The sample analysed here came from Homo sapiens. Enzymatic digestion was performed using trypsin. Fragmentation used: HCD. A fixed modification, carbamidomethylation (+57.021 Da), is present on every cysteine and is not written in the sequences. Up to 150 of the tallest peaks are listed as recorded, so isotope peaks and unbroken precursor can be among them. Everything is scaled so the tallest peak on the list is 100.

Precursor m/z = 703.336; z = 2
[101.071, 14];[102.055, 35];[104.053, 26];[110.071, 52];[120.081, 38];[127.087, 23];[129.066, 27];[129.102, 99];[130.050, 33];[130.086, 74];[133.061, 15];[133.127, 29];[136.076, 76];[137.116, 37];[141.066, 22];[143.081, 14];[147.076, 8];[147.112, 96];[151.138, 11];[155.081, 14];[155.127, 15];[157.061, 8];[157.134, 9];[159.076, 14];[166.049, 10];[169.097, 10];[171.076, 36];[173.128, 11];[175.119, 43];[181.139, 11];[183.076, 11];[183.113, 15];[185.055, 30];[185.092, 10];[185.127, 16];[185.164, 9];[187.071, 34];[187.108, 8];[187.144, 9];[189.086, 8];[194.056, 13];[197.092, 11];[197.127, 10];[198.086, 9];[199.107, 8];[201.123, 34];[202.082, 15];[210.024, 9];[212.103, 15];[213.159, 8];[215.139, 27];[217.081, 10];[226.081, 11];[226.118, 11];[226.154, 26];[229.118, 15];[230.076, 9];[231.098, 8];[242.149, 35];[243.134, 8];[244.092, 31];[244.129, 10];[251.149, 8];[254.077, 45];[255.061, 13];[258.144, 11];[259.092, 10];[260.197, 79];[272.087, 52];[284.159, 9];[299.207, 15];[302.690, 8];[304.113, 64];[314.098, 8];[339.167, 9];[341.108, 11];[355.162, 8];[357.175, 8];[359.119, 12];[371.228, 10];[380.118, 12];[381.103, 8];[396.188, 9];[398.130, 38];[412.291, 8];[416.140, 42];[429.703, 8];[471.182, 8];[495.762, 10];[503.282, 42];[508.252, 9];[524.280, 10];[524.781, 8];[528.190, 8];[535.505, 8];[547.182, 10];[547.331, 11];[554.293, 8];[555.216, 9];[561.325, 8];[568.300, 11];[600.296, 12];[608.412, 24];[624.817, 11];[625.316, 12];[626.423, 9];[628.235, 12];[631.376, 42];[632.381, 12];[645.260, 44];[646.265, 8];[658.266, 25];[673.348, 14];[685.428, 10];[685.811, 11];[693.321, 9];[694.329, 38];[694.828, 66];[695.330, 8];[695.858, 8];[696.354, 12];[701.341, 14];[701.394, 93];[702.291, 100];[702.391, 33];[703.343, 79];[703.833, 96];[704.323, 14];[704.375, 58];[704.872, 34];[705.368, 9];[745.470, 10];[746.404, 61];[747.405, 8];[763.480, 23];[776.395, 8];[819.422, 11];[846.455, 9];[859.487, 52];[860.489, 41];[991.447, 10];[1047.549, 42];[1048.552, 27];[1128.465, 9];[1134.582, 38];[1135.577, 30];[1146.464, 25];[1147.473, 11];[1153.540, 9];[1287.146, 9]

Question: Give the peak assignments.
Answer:
147.112  y1
260.197  y2
503.282  y4
631.376  y5
746.404  y6
859.487  y7
495.762  y8++
1047.549  y9
524.280  y9++
1134.582  y10
624.817  y11++
272.087  b2
359.119  b3
416.140  b4
547.182  b5
1146.464  b10
129.102  y1-H2O
130.086  y1-NH3
371.228  y3-H2O
254.077  b2-H2O
255.061  b2-NH3
341.108  b3-H2O
398.130  b4-H2O
1128.465  b10-H2O
130.050  a1
244.092  a2
694.329  parent-H2O++
694.828  parent-NH3++
339.167  int NEL-H2O
357.175  int NEL
102.055  immonium E
104.053  immonium M
524.781  y9++ isotope
625.316  y11++ isotope
632.381  y5 isotope
695.330  parent-NH3++ isotope
747.405  y6 isotope
860.489  y7 isotope
1048.552  y9 isotope
1135.577  y10 isotope
1147.473  b10 isotope

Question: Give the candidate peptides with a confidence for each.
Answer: [Acetyl]-DNSGMIDKNELK (secure, 99%)

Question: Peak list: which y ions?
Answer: y1, y2, y4, y5, y6, y7, y8, y9, y10 and y11.